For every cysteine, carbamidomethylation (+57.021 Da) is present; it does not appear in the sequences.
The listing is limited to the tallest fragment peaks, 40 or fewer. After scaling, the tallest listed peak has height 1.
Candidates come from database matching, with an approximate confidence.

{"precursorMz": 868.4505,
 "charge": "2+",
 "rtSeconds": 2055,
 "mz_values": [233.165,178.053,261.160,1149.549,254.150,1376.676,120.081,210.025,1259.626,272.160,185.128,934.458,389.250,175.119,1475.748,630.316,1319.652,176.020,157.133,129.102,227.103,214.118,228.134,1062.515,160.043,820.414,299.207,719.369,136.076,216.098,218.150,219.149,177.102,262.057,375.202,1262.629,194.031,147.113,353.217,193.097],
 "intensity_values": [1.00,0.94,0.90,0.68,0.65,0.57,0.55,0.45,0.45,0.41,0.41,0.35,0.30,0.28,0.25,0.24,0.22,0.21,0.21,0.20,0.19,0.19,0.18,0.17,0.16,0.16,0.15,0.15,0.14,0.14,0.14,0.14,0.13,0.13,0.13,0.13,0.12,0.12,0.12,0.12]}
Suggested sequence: IFVGGLSQNTTNDTLR (99%)
Elemental formula: C74H122N22O26
Monoisotopic mass: 1734.8901 Da
Mass error: -2.1 ppm
Explained intensity: 51%
Observed mass: 1734.886 Da
Fragment assignments: immonium F (120.081); y1 (175.119); internal VGG (214.118); internal SQ (216.098); internal GGL (228.134); a2 (233.165); b2 (261.160); y3 (389.250); y6 (719.369); y7 (820.414); y8 (934.458); y9 (1062.515); y10 (1149.549); y11 (1262.629); y12 (1319.652); y13 (1376.676); y14 (1475.748)

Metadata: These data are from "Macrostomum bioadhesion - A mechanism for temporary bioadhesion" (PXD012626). The analysed material came from Macrostomum lignano. Conditions of this sample: strain: DV1; material: adhesive footprints. Cleavage enzyme: trypsin. The instrument in this experiment was Q Exactive; ions were fragmented by HCD.